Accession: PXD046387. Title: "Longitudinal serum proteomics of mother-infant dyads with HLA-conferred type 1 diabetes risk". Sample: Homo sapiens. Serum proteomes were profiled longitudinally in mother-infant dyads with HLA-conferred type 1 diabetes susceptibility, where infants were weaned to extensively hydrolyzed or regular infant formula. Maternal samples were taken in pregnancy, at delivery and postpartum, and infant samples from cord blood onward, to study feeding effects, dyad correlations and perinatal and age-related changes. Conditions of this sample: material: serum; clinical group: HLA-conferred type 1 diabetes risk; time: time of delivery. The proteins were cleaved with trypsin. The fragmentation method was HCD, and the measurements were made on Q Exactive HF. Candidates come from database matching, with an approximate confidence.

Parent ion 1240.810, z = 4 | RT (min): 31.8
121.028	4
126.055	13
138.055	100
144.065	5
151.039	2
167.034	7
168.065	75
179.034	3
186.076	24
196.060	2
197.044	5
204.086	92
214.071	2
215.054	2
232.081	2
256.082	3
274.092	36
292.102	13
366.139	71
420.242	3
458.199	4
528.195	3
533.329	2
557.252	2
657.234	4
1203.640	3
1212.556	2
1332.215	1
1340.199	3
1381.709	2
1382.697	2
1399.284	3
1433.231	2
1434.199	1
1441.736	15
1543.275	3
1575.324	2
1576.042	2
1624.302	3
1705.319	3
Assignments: -
Peptide call: no peptide assigned
Observed mass: 4959.211 Da